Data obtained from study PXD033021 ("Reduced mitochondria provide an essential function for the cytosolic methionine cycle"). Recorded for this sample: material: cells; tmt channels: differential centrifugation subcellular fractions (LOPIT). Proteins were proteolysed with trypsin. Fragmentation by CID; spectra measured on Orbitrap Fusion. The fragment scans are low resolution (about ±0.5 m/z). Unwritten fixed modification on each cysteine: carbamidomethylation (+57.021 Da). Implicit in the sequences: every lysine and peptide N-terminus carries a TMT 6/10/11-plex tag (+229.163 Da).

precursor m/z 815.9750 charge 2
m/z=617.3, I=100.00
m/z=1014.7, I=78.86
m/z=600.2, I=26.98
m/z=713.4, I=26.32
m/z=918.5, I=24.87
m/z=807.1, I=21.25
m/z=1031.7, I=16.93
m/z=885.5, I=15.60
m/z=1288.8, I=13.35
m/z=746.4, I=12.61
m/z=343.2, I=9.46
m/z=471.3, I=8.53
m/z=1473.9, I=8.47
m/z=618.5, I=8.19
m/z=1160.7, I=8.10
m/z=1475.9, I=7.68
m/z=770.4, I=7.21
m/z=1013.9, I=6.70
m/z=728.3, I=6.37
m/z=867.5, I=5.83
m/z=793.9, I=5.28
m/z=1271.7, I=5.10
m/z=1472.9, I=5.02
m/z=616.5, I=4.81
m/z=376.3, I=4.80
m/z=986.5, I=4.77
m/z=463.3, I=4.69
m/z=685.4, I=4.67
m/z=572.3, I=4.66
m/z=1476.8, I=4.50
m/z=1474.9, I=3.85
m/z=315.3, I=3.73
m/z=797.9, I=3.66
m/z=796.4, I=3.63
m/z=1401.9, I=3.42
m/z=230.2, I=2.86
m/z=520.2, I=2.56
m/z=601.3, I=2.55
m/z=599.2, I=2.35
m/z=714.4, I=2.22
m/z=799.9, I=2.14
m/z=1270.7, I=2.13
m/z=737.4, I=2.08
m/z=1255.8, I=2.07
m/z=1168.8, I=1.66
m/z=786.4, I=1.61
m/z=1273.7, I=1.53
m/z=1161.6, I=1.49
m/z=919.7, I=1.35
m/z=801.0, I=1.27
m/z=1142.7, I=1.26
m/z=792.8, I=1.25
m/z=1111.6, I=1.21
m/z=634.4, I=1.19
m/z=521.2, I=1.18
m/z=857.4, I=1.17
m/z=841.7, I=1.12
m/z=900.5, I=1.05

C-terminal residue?
Lysine (K).

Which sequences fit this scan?
IQEITAEPGSK - 0.99

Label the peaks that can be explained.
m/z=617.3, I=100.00 [y4+]
m/z=1014.7, I=78.86 [b7+]
m/z=600.2, I=26.98 [b3+]
m/z=713.4, I=26.32 [b4+]
m/z=918.5, I=24.87 [y7+]
m/z=807.1, I=21.25 [precursor-H2O++]
m/z=1031.7, I=16.93 [y8+]
m/z=885.5, I=15.60 [b6+]
m/z=1288.8, I=13.35 [y10+]
m/z=746.4, I=12.61 [y5+]
m/z=343.2, I=9.46 [b1+]
m/z=471.3, I=8.53 [b2+]
m/z=1473.9, I=8.47 [?]
m/z=618.5, I=8.19 [y4+ isotope]
m/z=1160.7, I=8.10 [y9+]
m/z=1475.9, I=7.68 [?]
m/z=770.4, I=7.21 [?]
m/z=1013.9, I=6.70 [?]
m/z=728.3, I=6.37 [y5-H2O+]
m/z=867.5, I=5.83 [b6-H2O+]
m/z=793.9, I=5.28 [?]
m/z=1271.7, I=5.10 [y10-NH3+]
m/z=1472.9, I=5.02 [?]
m/z=616.5, I=4.81 [?]
m/z=376.3, I=4.80 [y1+]
m/z=986.5, I=4.77 [a7+]
m/z=463.3, I=4.69 [y2+]
m/z=685.4, I=4.67 [a4+]
m/z=572.3, I=4.66 [a3+]
m/z=1476.8, I=4.50 [?]
m/z=1474.9, I=3.85 [?]
m/z=315.3, I=3.73 [a1+]
m/z=797.9, I=3.66 [?]
m/z=796.4, I=3.63 [b5-H2O+]
m/z=1401.9, I=3.42 [?]
m/z=230.2, I=2.86 [?]
m/z=520.2, I=2.56 [y3+]
m/z=601.3, I=2.55 [b3+ isotope]
m/z=599.2, I=2.35 [y4-H2O+]
m/z=714.4, I=2.22 [b4+ isotope]
m/z=799.9, I=2.14 [?]
m/z=1270.7, I=2.13 [y10-H2O+]
m/z=737.4, I=2.08 [?]
m/z=1255.8, I=2.07 [b10+]
m/z=1168.8, I=1.66 [?]
m/z=786.4, I=1.61 [?]
m/z=1273.7, I=1.53 [?]
m/z=1161.6, I=1.49 [y9+ isotope]
m/z=919.7, I=1.35 [?]
m/z=801.0, I=1.27 [?]
m/z=1142.7, I=1.26 [?]
m/z=792.8, I=1.25 [?]
m/z=1111.6, I=1.21 [b8+]
m/z=634.4, I=1.19 [?]
m/z=521.2, I=1.18 [y3+ isotope]
m/z=857.4, I=1.17 [?]
m/z=841.7, I=1.12 [?]
m/z=900.5, I=1.05 [y7-H2O+]